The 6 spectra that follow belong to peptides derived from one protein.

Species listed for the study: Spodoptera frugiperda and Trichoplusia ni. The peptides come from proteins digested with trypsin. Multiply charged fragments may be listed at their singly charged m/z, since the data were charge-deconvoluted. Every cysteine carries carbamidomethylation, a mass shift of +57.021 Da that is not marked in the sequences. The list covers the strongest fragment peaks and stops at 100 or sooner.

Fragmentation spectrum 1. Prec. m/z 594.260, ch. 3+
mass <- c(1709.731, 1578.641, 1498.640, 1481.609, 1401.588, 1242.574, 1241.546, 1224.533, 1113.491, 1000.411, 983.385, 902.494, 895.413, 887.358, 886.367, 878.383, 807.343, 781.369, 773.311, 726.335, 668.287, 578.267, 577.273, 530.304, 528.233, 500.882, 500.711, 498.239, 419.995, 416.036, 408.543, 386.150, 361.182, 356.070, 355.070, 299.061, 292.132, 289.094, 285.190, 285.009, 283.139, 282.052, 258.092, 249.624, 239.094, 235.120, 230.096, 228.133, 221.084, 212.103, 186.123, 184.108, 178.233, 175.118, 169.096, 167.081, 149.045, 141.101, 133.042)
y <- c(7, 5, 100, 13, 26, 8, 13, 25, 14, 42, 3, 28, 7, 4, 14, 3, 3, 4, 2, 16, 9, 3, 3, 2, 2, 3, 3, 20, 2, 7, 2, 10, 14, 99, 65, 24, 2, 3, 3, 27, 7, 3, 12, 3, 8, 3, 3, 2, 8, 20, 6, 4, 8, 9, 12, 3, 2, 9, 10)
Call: APNPCQLNCMPHGER [0.99]
What each peak is:
| m/z | ion |
|---|---|
| 175.118 | y1 |
| 361.182 | y3 |
| 498.239 | y4 |
| 249.624 | y4^2 |
| 726.335 | y6 |
| 886.367 | y7 |
| 1000.411 | y8 |
| 500.711 | y8^2 |
| 1113.491 | y9 |
| 1241.546 | y10 |
| 1401.588 | y11 |
| 1498.640 | y12 |
| 1709.731 | y14 |
| 169.096 | b2 |
| 283.139 | b3 |
| 668.287 | b6 |
| 781.369 | b7 |
| 895.413 | b8 |
| 577.273 | y5-H2O |
| 578.267 | y5-NH3 |
| 983.385 | y8-NH3 |
| 1224.533 | y10-NH3 |
| 1481.609 | y12-NH3 |
| 878.383 | b8-NH3 |
| 141.101 | a2 |
| 184.108 | int PN-CO |
| 212.103 | int PN |
| 228.133 | int LN |
| 230.096 | int PC-CO |
| 235.120 | int PH |
| 258.092 | int PC |
| 289.094 | int CQ |
| 386.150 | int PCQ |
| 773.311 | int PCQLNC |
| 133.042 | imm(C(cam)) |

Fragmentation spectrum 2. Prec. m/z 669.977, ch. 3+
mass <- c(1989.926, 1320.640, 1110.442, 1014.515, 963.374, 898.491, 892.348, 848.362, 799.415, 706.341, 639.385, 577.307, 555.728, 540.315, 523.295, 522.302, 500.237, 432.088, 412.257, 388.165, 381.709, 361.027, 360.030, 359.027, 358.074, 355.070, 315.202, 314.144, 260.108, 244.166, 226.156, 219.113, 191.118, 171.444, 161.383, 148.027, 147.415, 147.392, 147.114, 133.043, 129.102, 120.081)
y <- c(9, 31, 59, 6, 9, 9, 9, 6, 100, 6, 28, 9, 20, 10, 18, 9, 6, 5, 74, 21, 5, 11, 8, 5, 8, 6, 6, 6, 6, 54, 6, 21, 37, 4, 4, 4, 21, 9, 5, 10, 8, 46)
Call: FATKEECEDVCVQPAPK [0.99]
What each peak is:
| m/z | ion |
|---|---|
| 147.114 | y1 |
| 244.166 | y2 |
| 315.202 | y3 |
| 412.257 | y4 |
| 540.315 | y5 |
| 639.385 | y6 |
| 799.415 | y7 |
| 898.491 | y8 |
| 219.113 | b2 |
| 706.341 | b6 |
| 1110.442 | b9 |
| 555.728 | b9^2 |
| 129.102 | y1-H2O |
| 226.156 | y2-H2O |
| 523.295 | y5-NH3 |
| 848.362 | b7-H2O |
| 191.118 | a2 |
| 260.108 | int VC |
| 388.165 | int CVQ |
| 120.081 | imm(F) |
| 133.043 | imm(C(cam)) |

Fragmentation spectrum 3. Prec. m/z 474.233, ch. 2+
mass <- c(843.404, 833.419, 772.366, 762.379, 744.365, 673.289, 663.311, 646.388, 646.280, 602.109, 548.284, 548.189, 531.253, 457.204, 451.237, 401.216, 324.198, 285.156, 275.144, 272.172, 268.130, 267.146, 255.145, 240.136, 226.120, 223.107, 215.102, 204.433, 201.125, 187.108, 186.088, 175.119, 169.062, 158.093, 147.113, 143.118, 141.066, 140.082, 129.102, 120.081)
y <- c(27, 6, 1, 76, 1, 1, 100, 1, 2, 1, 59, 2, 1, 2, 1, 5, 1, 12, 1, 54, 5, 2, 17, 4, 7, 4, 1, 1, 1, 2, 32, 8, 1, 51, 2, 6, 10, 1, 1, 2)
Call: NAVDFEPR [0.99]
What each peak is:
| m/z | ion |
|---|---|
| 175.119 | y1 |
| 272.172 | y2 |
| 401.216 | y3 |
| 548.284 | y4 |
| 663.311 | y5 |
| 762.379 | y6 |
| 833.419 | y7 |
| 186.088 | b2 |
| 285.156 | b3 |
| 255.145 | y2-NH3 |
| 531.253 | y4-NH3 |
| 646.280 | y5-NH3 |
| 744.365 | y6-H2O |
| 169.062 | b2-NH3 |
| 267.146 | b3-H2O |
| 268.130 | b3-NH3 |
| 158.093 | a2 |
| 187.108 | int VD-CO |
| 215.102 | int VD |
| 120.081 | imm(F) |

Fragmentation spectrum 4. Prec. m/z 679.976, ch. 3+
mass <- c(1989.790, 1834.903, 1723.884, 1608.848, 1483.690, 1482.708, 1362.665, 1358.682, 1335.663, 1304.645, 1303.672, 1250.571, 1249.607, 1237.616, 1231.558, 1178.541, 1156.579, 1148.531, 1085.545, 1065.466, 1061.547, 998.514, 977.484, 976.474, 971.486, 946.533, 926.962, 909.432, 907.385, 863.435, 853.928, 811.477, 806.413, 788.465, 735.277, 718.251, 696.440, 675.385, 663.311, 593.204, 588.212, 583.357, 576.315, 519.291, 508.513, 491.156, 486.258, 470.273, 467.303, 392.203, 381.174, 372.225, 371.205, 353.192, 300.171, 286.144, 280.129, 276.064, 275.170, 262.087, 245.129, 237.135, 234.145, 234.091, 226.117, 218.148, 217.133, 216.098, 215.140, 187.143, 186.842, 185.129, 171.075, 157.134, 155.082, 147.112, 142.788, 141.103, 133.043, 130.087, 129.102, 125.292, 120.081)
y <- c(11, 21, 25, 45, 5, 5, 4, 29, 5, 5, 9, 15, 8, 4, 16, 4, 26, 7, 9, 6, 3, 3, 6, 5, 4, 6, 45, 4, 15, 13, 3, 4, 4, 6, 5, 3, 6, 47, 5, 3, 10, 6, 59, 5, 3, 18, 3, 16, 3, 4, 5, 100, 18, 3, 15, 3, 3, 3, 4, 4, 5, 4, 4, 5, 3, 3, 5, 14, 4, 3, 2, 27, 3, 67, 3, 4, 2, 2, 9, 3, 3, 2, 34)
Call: CTDNPFFANCDLIVHSK [0.99]
What each peak is:
| m/z | ion |
|---|---|
| 147.112 | y1 |
| 234.145 | y2 |
| 371.205 | y3 |
| 470.273 | y4 |
| 583.357 | y5 |
| 696.440 | y6 |
| 811.477 | y7 |
| 971.486 | y8 |
| 486.258 | y8^2 |
| 1085.545 | y9 |
| 1156.579 | y10 |
| 262.087 | b2 |
| 491.156 | b4 |
| 588.212 | b5 |
| 735.277 | b6 |
| 129.102 | y1-H2O |
| 130.087 | y1-NH3 |
| 353.192 | y3-H2O |
| 718.251 | b6-NH3 |
| 133.043 | a1 |
| 234.091 | a2 |
| 120.081 | imm(F) |

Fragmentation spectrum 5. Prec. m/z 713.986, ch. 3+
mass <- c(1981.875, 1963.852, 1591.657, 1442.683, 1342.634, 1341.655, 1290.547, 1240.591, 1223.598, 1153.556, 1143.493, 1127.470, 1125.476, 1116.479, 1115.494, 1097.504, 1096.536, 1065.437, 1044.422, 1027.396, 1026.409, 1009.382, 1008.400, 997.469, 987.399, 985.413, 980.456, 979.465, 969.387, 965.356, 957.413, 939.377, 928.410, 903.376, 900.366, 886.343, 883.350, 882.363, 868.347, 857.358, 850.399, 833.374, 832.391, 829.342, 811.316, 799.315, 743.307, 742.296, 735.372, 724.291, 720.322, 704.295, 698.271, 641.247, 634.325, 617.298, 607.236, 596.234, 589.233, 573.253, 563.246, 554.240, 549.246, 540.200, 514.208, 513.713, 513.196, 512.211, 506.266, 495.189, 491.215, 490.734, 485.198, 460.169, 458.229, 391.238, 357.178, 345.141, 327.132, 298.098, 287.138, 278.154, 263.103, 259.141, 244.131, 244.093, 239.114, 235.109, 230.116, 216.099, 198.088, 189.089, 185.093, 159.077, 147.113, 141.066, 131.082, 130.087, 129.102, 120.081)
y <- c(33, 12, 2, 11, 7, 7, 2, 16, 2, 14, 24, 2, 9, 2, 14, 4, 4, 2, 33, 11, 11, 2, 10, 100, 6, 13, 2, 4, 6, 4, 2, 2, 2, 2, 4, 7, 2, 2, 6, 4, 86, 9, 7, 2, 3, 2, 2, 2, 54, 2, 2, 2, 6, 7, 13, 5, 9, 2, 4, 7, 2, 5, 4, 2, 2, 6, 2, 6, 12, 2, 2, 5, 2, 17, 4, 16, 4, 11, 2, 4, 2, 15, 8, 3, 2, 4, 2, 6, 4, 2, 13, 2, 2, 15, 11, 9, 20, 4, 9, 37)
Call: GTGANCHTTSGVFDTQDLMK [0.99]
What each peak is:
| m/z | ion |
|---|---|
| 147.113 | y1 |
| 278.154 | y2 |
| 391.238 | y3 |
| 506.266 | y4 |
| 634.325 | y5 |
| 735.372 | y6 |
| 850.399 | y7 |
| 997.469 | y8 |
| 1096.536 | y9 |
| 1153.556 | y10 |
| 1240.591 | y11 |
| 1442.683 | y13 |
| 1981.875 | y18 |
| 159.077 | b2 |
| 216.099 | b3 |
| 287.138 | b4 |
| 698.271 | b7 |
| 799.315 | b8 |
| 900.366 | b9 |
| 987.399 | b10 |
| 1044.422 | b11 |
| 1143.493 | b12 |
| 1290.547 | b13 |
| 129.102 | y1-H2O |
| 130.087 | y1-NH3 |
| 617.298 | y5-NH3 |
| 832.391 | y7-H2O |
| 833.374 | y7-NH3 |
| 979.465 | y8-H2O |
| 141.066 | b2-H2O |
| 198.088 | b3-H2O |
| 882.363 | b9-H2O |
| 969.387 | b10-H2O |
| 485.198 | b10-H2O^2 |
| 1026.409 | b11-H2O |
| 1027.396 | b11-NH3 |
| 513.713 | b11-H2O^2 |
| 1125.476 | b12-H2O |
| 563.246 | b12-H2O^2 |
| 131.082 | a2 |
| 259.141 | a4 |
| 1115.494 | a12 |
| 189.089 | int TS |
| 230.116 | int TQ |
| 235.109 | int FD-CO |
| 239.114 | int HT |
| 244.093 | int QD |
| 244.131 | int SGV |
| 263.103 | int FD |
| 298.098 | int CH |
| 327.132 | int DTQ-H2O |
| 345.141 | int DTQ |
| 357.178 | int QDL |
| 458.229 | int TQDL |
| 460.169 | int DTQD |
| 120.081 | imm(F) |

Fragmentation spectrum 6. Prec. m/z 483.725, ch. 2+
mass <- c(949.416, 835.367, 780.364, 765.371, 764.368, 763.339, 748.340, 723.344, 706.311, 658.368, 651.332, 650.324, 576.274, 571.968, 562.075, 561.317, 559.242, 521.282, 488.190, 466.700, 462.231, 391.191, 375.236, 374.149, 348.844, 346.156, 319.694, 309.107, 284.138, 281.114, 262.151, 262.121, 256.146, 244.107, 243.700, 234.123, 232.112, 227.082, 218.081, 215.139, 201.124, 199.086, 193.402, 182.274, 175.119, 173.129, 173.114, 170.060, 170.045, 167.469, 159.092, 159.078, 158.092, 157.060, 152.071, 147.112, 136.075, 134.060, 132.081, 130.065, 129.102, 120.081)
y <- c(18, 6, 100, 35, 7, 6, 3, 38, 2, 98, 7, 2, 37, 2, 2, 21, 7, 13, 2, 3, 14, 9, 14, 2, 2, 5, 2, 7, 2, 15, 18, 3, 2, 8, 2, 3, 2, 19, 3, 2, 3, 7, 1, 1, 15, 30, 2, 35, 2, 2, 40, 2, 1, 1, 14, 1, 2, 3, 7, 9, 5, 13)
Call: WGFNAESR [0.99]
What each peak is:
| m/z | ion |
|---|---|
| 175.119 | y1 |
| 262.151 | y2 |
| 391.191 | y3 |
| 462.231 | y4 |
| 576.274 | y5 |
| 723.344 | y6 |
| 780.364 | y7 |
| 244.107 | b2 |
| 158.092 | y1-NH3 |
| 559.242 | y5-NH3 |
| 706.311 | y6-NH3 |
| 763.339 | y7-NH3 |
| 488.190 | b4-NH3 |
| 120.081 | imm(F) |
| 159.092 | imm(W) |

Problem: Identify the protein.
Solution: Hemolin (LOC113507179, A0A7E5WY89, Trichoplusia ni).